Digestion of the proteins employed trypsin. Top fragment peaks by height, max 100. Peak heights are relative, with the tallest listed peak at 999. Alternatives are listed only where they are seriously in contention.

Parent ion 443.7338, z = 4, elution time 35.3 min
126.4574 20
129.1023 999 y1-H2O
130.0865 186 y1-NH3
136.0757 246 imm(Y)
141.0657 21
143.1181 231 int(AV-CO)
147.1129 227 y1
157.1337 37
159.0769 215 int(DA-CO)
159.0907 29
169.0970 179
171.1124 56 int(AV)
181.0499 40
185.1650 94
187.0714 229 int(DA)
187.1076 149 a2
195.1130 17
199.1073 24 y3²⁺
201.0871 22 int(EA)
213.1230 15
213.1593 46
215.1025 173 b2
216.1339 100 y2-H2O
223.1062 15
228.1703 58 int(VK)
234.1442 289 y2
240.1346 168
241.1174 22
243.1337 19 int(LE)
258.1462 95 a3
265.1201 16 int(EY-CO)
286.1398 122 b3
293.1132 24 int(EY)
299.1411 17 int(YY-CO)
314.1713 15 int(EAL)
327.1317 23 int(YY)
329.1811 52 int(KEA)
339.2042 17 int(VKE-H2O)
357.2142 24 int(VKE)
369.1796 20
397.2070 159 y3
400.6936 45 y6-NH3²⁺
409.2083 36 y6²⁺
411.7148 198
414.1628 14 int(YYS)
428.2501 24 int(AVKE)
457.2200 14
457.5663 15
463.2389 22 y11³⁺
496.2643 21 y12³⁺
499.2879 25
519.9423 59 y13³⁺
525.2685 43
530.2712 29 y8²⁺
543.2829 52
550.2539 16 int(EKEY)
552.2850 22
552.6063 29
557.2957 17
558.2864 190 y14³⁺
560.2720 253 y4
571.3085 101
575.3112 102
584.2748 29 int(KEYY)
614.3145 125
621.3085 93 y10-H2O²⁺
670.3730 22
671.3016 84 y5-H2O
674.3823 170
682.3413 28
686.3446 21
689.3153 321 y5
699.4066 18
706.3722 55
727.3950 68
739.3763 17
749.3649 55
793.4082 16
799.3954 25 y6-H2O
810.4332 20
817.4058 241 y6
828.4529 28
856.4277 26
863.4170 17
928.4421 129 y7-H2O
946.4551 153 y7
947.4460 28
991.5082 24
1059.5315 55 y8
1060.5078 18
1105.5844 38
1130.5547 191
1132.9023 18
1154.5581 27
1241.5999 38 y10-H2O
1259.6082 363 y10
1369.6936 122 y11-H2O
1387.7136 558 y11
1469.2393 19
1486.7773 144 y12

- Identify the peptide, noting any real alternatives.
  VDAVKEALEKEYYSK
Assignment confidence: very high, 99%

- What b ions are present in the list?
  b2 and b3.

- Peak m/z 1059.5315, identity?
  m/z 1059.5315 is assigned as y8, that is, the last 8 residues (LEKEYYSK), charge 1+.

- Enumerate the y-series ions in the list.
  y1, y2, y3, y4, y5, y6, y7, y8, y10, y11, y12, y13 and y14.

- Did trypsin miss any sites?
  Number missed: 2, directly after K5 and K10.